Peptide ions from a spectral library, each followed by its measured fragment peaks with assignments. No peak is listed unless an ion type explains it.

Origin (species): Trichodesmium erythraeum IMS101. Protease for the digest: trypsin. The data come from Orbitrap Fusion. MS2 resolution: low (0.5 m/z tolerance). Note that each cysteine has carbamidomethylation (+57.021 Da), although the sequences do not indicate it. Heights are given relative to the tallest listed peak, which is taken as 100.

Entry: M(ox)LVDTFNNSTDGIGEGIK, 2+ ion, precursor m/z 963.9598
233.09 , 100 "a2"
360.22 , 65 "b3"
261.14 , 60 "b2"
673.32 , 55 "y7"
503.32 , 39 "y5"
1204.49 , 30 "y12"
1351.50 , 29 "y13"
1090.45 , 28 "y11"
788.37 , 28 "y8"
667.33 , 24 "y13-H2O 2+"
342.08 , 23 "b3-H2O"
446.26 , 22 "y4"
933.51 , 21 "b8-H2O"
705.17 , 20 "b6-H2O"
244.06 , 19 "b2-NH3"
ID confidence: secure, 99%

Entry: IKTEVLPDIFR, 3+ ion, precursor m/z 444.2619
647.31 , 100 "y5"
435.23 , 65 "y3"
550.30 , 61 "y4"
648.34 , 53 "y5 M+1"
324.12 , 25 "y5 2+"
551.28 , 22 "y4 M+1"
305.15 , 21 "y2-NH3"
436.21 , 20 "y3 M+1"
571.25 , 18 "b5"
322.14 , 17 "y2"
175.15 , 15 "y1"
225.05 , 13 "b2-NH3"
242.17 , 12 "b2"
554.27 , 10 "b5-NH3"
553.26 , 10 "b5-H2O"
430.25 , 7 "y7 2+"
158.10 , 7 "y1-NH3"
ID confidence: secure, 99%

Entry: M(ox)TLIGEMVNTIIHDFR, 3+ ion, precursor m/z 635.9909
322.14 , 100 "y2"
687.25 , 99 "y5"
1015.46 , 94 "y8"
574.21 , 54 "y4"
558.23 , 44 "y9 2+"
800.35 , 40 "y6"
554.18 , 36 "b10 2+"
901.46 , 35 "y7"
249.04 , 34 "b2"
ID confidence: probable, 90%
Competing matches: MTLIGEM(ox)VNTIIHDFR | outside chance, 10%

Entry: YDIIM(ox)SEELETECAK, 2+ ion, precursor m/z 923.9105
608.22 , 100 "y5"
279.08 , 85 "b2"
378.16 , 82 "y3"
850.42 , 58 "y7"
392.11 , 40 "b3"
1195.43 , 40 "y10"
979.41 , 37 "y8"
ID confidence: secure, 99%

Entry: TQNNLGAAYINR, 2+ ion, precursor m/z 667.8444
764.36 , 100 "y7"
1105.49 , 30 "y10"
707.39 , 27 "y6"
636.20 , 23 "y5"
991.51 , 23 "y9"
565.23 , 21 "y4"
1106.44 , 20 "y10 M+1"
230.16 , 20 "b2"
877.45 , 18 "y8"
175.08 , 15 "y1"
441.11 , 12 "b4-NH3"
992.50 , 11 "y9 M+1"
344.07 , 11 "b3"
1088.48 , 10 "y10-NH3"
136.08 , 10 "Imm-Y"
289.17 , 9 "y2"
ID confidence: secure, 99%